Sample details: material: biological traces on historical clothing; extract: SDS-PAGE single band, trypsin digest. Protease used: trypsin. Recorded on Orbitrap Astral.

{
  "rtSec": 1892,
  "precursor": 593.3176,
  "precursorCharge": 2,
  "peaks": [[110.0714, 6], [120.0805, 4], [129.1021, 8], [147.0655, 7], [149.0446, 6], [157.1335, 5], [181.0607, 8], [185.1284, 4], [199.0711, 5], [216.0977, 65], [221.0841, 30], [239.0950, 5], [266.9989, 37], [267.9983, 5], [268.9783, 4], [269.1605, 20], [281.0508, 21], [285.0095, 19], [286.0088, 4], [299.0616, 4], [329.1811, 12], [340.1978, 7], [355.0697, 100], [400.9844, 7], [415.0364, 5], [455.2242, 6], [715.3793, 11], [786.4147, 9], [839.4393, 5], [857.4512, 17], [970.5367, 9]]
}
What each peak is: 216.0977 b2; 269.1605 y2; 857.4512 y8; 329.1811 b3; 715.3793 y6; 970.5367 y9; 786.4147 y7; 340.1978 y3; 110.0714 imm H; 455.2242 y4; 839.4393 y8-H2O; 199.0711 b2-NH3; 120.0805 imm F
Potential peptides:
- SQLAAFLDAHL	98%
Modified residues: none
Formula: C54H84N14O16
Error: +1.4 ppm
Bond coverage: 7 of 10
Measured neutral mass: 1184.621 Da
Stretches of unproven order: S1-Q2, F6-L7, H10-L11